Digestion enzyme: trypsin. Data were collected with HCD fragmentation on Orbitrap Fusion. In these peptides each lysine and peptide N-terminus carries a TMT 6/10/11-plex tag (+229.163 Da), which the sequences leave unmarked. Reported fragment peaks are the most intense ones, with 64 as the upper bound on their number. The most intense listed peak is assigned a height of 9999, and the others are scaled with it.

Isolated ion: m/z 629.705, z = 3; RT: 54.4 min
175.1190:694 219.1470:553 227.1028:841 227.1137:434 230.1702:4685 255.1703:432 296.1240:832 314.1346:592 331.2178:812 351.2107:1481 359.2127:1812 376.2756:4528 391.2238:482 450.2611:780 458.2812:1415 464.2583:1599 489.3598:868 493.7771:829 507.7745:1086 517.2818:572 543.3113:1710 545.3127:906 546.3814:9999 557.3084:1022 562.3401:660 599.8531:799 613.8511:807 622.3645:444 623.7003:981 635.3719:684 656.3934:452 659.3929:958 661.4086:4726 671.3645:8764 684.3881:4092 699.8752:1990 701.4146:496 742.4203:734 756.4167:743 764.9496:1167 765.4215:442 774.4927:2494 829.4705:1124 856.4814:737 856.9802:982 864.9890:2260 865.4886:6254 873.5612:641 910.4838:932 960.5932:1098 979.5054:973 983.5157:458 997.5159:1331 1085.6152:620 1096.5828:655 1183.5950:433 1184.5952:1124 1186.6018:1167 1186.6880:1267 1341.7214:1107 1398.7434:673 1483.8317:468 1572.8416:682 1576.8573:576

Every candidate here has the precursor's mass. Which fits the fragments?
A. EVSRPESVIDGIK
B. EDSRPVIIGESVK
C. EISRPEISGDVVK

The answer is EVSRPESVIDGIK, option A. Matches (b and y ions) = 23 for A, 4 for B and 4 for C.

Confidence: 99%
Assignments:
376.2756 y1
489.3598 y2
546.3814 y3
661.4086 y4
774.4927 y5
873.5612 y6
960.5932 y7
1186.6880 y9
764.9496 y12++
359.2127 b1
458.2812 b2
545.3127 b3
701.4146 b4
351.2107 b4++
464.2583 b6++
507.7745 b7++
557.3084 b8++
613.8511 b9++
1341.7214 b10
671.3645 b10++
1398.7434 b11
699.8752 b11++
756.4167 b12++
684.3881 b4-NH3
391.2238 b5-NH3++
910.4838 b6-NH3
997.5159 b7-NH3
1096.5828 b8-NH3
331.2178 a1
623.7003 parent-H2O+++
227.1028 internal-PE
296.1240 internal-PES-H2O
314.1346 internal-PES
230.1702 intact tag